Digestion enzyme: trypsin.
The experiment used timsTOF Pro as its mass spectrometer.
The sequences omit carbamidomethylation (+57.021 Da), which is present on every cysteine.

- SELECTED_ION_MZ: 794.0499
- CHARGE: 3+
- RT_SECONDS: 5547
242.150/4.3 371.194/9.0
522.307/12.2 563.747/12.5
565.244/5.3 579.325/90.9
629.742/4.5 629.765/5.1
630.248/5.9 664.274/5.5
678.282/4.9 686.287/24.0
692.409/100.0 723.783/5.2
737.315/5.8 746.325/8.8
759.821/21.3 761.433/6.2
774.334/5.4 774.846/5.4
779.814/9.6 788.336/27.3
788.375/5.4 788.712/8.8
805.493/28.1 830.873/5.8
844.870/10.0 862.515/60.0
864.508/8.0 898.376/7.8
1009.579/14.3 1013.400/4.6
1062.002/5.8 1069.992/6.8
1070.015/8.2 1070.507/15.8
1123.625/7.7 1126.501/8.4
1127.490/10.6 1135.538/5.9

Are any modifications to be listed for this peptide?
No, nothing to report.

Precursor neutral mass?
Applying (m/z − 1.00728) × 3 yields 2379.128 Da.

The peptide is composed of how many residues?
Its length is 20 residues.

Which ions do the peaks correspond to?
{"y(4)": 522.307, "y(5) +G": 579.325, "y(6) +L": 692.409, "y(7) +L": 805.493, "y(8) +G": 862.515, "y(9) +F": 1009.579, "y(10) +N": 1123.625, "y(18)++": 1070.015, "b(2) +IQ": 242.150, "b(3) +E": 371.194, "b(7)": 898.376, "b(9)++ +LD": 563.747, "b(11)++ +MN": 686.287, "b(12)++ +F": 759.821, "b(13)++ +G": 788.336, "b(14)++ +L": 844.870, "b(13)-NH3++": 779.814, "p-NH3+++": 788.375, "p-NH3+++ 13C": 788.712, "y(18)++ 13C": 1070.507}

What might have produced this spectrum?
IQECTHELDMNFGLLGSLFR 0.99